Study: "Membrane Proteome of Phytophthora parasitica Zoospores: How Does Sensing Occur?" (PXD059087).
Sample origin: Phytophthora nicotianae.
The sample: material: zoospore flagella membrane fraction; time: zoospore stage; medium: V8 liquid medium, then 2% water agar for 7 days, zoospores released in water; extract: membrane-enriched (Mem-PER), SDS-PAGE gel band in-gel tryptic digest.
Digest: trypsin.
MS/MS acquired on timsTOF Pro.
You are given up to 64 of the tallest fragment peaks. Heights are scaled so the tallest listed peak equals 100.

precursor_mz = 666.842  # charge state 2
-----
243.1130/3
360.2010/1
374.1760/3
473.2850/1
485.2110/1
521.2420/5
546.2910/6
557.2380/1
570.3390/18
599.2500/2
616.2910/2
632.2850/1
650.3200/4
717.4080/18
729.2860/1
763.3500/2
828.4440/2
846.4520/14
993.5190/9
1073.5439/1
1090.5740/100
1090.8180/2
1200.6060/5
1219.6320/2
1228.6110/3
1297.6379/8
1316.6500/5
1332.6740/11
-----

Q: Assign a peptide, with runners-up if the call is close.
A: {"NQPFEFPLGAGR": "99%"}

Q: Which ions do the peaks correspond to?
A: b2 (243.1130) | y4 (360.2010) | int PFE (374.1760) | y5 (473.2850) | int PFEF (521.2420) | y6 (570.3390) | b5-NH3 (599.2500) | y7 (717.4080) | b6 (763.3500) | y8-H2O (828.4440) | y8 (846.4520) | y9 (993.5190) | y10-NH3 (1073.5439) | y10 (1090.5740) | parent (1332.6740)